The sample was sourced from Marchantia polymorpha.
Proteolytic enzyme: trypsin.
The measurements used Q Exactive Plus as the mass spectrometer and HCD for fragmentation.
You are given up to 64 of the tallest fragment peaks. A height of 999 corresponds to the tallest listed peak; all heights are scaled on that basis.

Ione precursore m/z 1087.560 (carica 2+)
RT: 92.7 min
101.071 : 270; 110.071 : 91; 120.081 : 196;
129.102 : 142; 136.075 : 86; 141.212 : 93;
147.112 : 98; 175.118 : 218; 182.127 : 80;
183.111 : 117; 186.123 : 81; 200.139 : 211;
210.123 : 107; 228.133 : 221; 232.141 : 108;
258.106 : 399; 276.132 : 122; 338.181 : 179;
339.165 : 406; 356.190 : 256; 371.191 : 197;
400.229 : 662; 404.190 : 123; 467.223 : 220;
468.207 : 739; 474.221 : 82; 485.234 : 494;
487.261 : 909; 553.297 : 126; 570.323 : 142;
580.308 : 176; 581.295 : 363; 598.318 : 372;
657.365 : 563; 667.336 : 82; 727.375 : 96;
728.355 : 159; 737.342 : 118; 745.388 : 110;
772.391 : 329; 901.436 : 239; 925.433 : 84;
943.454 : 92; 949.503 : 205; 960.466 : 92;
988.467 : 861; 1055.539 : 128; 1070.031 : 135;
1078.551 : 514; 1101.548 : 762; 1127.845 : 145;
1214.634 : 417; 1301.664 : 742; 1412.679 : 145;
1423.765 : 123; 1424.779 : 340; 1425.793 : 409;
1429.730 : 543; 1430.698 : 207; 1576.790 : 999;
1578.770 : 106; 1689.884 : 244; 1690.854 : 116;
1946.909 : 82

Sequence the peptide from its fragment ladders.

The neutral mass calculated from the precursor m/z 1087.560 and charge 2+ is 2173.105 Da.

y ions read from the C-terminal end; the starting point is water plus a proton (19.018):
y1 175.118: +156.100 = R
y2 232.141: +57.023 = G
y4 400.229: +168.088 = maybe A + P; order not shown
y5 487.261: +87.032 = S
y7 657.365: +170.104 = maybe A + V, or G + L/I; order not shown
y8 772.391: +115.026 = D
y9 901.436: +129.045 = E
y10 988.467: +87.031 = S
y11 1101.548: +113.081 = L/I
y12 1214.634: +113.086 = L/I
y13 1301.664: +87.030 = S
y14 1429.730: +128.066 = Q
y15 1576.790: +147.060 = F
y16 1689.884: +113.094 = L/I
Delta mass, final y ion to intact peptide (MH+): 484.23 = a gap of unknown composition

For the b series, read from the N-terminus and start from a proton (1.007):
b2 228.133: +227.126 = maybe A + R, or L/I + N, or Q + V; order not shown
b3 356.190: +128.057 = Q
b4 485.234: +129.044 = E
b5 598.318: +113.084 = L/I
b6 745.388: +147.070 = F
b8 960.466: +215.078 = maybe N + T, or Q + S; order not shown

From these steps alone: [gap 227.126]QELFQSLLSED[gap 170.104]S[gap 168.088]GR. Any L could be I.

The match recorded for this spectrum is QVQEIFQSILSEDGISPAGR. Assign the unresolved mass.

227.126 Da is QV, whose residues add up to 227.127.
170.104 Da is GI, whose residues add up to 170.106.
168.088 Da is PA, whose residues add up to 168.090.
Total: 2173.102 Da calculated, 2173.105 Da from the precursor.

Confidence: 99%
Fragment matches: 175.118 is y1, 232.141 is y2, 400.229 is y4, 487.261 is y5, 657.365 is y7, 772.391 is y8, 901.436 is y9, 988.467 is y10, 1101.548 is y11, 1214.634 is y12, 1301.664 is y13, 1429.730 is y14, 1576.790 is y15, 1689.884 is y16, 228.133 is b2, 356.190 is b3, 485.234 is b4, 598.318 is b5, 745.388 is b6, 960.466 is b8, 210.123 is b2-H2O, 338.181 is b3-H2O, 339.165 is b3-NH3, 467.223 is b4-H2O, 468.207 is b4-NH3, 580.308 is b5-H2O, 581.295 is b5-NH3, 727.375 is b6-H2O, 728.355 is b6-NH3, 943.454 is b8-NH3, 1055.539 is b9-H2O, 101.071 is a1, 200.139 is a2, 570.323 is a5, 1078.551 is p-H2O++, 258.106 is int. QE, 276.132 is int. FQ, 371.191 is int. QEI, 120.081 is immonium F